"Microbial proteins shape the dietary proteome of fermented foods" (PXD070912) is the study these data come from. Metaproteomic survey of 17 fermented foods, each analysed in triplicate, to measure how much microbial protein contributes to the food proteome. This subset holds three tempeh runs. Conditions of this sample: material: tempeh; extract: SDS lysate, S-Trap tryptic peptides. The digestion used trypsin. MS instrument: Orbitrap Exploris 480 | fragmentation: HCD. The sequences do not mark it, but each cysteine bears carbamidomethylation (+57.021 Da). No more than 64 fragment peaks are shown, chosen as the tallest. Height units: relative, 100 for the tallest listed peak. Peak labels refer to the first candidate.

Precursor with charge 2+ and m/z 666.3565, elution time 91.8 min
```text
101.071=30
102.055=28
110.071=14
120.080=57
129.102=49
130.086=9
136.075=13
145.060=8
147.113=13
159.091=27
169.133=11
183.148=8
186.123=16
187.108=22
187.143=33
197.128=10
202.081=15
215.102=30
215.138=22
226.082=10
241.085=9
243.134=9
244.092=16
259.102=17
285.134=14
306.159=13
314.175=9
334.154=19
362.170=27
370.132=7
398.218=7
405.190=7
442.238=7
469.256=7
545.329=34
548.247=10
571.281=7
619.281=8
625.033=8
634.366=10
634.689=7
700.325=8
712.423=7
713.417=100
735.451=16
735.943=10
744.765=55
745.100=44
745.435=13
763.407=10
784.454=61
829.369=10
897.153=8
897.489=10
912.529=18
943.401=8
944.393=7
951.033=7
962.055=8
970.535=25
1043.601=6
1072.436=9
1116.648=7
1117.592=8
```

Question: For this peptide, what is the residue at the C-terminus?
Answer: Lysine, symbol K.

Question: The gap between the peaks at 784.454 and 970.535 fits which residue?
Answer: The residue matching the gap of 186.081 is tryptophan (W), residue mass 186.079.

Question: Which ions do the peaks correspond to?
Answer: y(7) = 713.417; y(8) = 784.454; Imm-F = 120.080; y(1)-H2O = 129.102; y(5) = 545.329; b(2) = 215.102; Imm-W = 159.091; b(3) = 362.170; y(9) = 970.535; a(2) = 187.108; y(1) = 147.113; b(4) = 548.247; y(1)-NH3 = 130.086; y(10) = 1117.592; b(5) = 619.281; FWA internal = 405.190

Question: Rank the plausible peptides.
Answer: DVFWAPAPLTSK
Estimated confidence: 99%

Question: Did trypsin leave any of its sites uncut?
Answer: Missed sites: 0.

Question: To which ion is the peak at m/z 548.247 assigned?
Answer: The m/z 548.247 peak is b(4), meaning the first 4 residues (DVFW), charge 1+.